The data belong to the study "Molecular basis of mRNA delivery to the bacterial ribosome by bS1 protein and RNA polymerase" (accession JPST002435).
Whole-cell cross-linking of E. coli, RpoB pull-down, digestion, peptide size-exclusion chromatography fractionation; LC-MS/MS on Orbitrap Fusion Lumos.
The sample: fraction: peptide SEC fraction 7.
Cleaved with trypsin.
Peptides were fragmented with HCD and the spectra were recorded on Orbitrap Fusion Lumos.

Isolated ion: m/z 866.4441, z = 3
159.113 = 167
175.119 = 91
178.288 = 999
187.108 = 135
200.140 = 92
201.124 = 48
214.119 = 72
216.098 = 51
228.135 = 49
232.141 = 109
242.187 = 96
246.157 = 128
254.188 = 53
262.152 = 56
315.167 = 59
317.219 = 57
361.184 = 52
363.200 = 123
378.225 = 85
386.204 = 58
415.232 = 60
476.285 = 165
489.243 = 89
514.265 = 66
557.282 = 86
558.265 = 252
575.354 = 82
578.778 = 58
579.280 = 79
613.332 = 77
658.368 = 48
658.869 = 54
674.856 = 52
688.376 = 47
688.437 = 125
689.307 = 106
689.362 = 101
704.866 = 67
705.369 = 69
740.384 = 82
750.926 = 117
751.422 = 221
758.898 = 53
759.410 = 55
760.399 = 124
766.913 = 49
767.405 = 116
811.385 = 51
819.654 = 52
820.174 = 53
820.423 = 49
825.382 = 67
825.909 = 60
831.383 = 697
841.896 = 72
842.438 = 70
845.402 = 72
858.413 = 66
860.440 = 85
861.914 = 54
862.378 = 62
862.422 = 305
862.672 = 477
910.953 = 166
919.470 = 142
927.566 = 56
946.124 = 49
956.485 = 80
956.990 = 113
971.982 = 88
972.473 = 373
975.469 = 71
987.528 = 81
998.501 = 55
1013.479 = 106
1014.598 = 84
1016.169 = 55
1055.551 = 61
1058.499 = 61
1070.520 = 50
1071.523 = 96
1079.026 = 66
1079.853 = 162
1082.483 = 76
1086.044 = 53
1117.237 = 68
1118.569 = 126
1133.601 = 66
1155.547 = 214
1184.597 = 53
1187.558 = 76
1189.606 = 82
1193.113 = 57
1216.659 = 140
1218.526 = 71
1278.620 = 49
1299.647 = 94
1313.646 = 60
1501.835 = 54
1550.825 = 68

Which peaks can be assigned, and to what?
175.119 = y1 +R | 246.157 = y2 +A | 361.184 = y3 +N[Deamidated] | 489.243 = y5 +GA | 689.362 = y7 +SL | 760.399 = y8 +A | 987.528 = y10 +NI | 1118.569 = y11 +M | 1189.606 = y12 +A | 214.119 = b2 +VN | 315.167 = b3 +T | 842.438 = b7 | 704.866 = b14++ | 740.384 = b15++ +A | 919.470 = b18++ +MNI | 998.501 = b20++ +AS | 910.953 = b18-NH3++ | 860.440 = p-H2O+++ | 705.369 = b14++ isotope

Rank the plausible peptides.
1) VNTIEERPGGAANVAMNIASLGAN[Deamidated]AR (98%)